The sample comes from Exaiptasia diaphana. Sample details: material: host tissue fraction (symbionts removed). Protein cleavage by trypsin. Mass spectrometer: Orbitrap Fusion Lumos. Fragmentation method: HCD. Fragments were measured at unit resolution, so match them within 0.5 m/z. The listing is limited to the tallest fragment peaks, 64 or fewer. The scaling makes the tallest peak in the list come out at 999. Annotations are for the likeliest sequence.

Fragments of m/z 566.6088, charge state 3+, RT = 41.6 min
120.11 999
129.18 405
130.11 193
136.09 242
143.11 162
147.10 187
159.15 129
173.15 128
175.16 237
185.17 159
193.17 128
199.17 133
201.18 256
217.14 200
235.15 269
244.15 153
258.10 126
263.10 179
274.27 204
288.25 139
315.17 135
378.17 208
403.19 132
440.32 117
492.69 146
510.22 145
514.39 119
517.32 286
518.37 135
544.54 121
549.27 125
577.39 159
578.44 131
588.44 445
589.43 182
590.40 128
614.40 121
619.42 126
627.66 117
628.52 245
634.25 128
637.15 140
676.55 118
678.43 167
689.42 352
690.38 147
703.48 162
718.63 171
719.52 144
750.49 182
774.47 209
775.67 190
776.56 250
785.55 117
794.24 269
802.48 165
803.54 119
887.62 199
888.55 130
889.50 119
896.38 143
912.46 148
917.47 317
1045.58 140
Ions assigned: 175.16 y(1), 274.27 y(2), 403.19 y(3), 517.32 y(4), 588.44 y(5), 689.42 y(6), 802.48 y(7), 917.47 y(8), 1045.58 y(9), 718.63 y(12)(2+), 263.10 b(2), 378.17 b(3), 896.38 b(7), 235.15 a(2), 120.11 immonium F, 589.43 y(5) iso1, 690.38 y(6) iso1
Best candidate: FDDFQKDLTANEVR (0.99)
Monoisotopic mass: 1696.8057 Da
Error: -0.6 ppm
Bonds covered: 11 of 13